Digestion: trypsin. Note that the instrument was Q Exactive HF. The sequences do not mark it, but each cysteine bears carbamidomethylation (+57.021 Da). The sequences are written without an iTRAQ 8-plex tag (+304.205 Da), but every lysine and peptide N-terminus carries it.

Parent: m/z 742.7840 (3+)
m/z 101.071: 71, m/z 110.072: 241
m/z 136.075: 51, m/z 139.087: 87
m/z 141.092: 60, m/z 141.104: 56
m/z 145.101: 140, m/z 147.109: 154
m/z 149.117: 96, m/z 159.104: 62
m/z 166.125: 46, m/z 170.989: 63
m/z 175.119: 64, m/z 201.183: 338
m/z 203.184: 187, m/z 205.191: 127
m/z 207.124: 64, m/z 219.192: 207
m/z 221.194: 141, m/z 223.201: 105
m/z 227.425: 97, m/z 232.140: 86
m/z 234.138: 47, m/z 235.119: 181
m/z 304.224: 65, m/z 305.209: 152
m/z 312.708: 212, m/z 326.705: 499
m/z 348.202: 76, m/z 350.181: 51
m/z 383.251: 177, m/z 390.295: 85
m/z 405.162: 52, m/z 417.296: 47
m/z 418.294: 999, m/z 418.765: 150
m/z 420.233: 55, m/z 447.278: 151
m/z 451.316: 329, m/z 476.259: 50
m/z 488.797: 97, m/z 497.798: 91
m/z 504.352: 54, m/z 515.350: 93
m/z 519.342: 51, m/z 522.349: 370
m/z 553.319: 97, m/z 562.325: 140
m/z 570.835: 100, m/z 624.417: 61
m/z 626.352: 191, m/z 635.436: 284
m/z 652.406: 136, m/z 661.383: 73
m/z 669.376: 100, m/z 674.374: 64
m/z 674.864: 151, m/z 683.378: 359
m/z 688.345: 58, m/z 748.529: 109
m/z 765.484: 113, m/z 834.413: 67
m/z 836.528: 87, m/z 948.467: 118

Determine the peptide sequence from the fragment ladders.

The precursor ion (m/z 742.7840, charge 3+) has a neutral mass of 2225.330 Da.

With water plus a proton (19.018) as the starting point, the y ladder from the C-terminus reads:
y1 451.316: +432.298 = K(+304.21)
y2 522.349: +71.033 = A
y3 635.436: +113.087 = L/I
y4 748.529: +113.093 = L/I
From the last y ion to the whole peptide (MH+): 1477.81 = a stretch of undetermined residues

The b-ion series, read from the N-terminus, with a start of 1.007 (one proton):
b1 418.294: +417.287 = L/I with the terminal +304.21
b2 515.350: +97.056 = P
b3 652.406: +137.056 = H
b4 765.484: +113.078 = L/I
b5 836.528: +71.044 = A

Between the cleavages of b 836.528 and y 748.529, by the precursor mass: 642.29 = a stretch of undetermined residues

Reading, N- to C-terminus: LPHLA<gap 642.29>LLAK (unresolved stretches are given as masses). Mass does not tell L from I, so L stands for either.

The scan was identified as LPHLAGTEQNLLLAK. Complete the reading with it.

Gap 642.29 -> GTEQNL (642.297)
Whole peptide: calculated 2225.336 Da, measured 2225.330.

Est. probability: 99%
Peak labels:
101.071: immonium Q
110.072: immonium H
207.124: int PH-CO
235.119: int PH
305.209: whole tag
326.705: b3^2
348.202: int PHL
383.251: b4^2
390.295: a1
418.294: b1
418.765: b5^2
447.278: b6^2
451.316: y1
476.259: int PHLAG
488.797: b7-H2O^2
497.798: b7^2
515.350: b2
522.349: y2
553.319: b8-H2O^2
562.325: b8^2
624.417: a3
626.352: b9^2
635.436: y3
652.406: b3
674.374: b10-H2O^2
674.864: b10-NH3^2
683.378: b10^2
748.529: y4
765.484: b4
836.528: b5